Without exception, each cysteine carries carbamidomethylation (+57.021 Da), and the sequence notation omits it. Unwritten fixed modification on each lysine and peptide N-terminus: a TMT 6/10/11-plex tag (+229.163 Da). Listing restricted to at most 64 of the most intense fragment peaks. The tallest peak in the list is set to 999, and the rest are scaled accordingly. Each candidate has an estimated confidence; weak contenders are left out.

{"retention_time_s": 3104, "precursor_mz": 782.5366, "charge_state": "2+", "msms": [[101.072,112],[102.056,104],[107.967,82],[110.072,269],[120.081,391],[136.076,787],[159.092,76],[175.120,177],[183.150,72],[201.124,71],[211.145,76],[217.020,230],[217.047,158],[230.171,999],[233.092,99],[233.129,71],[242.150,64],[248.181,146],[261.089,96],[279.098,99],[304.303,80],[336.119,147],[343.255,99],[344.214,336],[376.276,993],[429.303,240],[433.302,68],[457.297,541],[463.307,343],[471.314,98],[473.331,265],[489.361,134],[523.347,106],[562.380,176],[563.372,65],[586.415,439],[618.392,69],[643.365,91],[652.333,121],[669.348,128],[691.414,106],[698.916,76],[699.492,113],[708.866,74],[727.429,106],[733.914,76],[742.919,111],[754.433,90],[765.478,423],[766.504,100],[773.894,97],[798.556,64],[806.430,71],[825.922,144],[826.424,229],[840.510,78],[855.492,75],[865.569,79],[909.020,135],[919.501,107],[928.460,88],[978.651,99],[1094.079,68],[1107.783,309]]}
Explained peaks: 230.171 = tag ion, 344.214 = b1, 376.276 = y1, 429.303 = a2, 457.297 = b2, 489.361 = y2, 586.415 = y3, 699.492 = y4, 766.504 = b5, 798.556 = y5, 865.569 = b6, 978.651 = b7, 1107.783 = y8
First choice: NIPIVVLPLK
Estimated confidence: 0.99
Matched intensity: 38%; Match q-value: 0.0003; Observed mass: 1563.059 Da; Residues whose order the peaks leave open: P3-V5

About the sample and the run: Derived from Rattus norvegicus. Proteins were subjected to digestion with trypsin. Tandem mass spectra were obtained on Q Exactive HF by means of HCD fragmentation.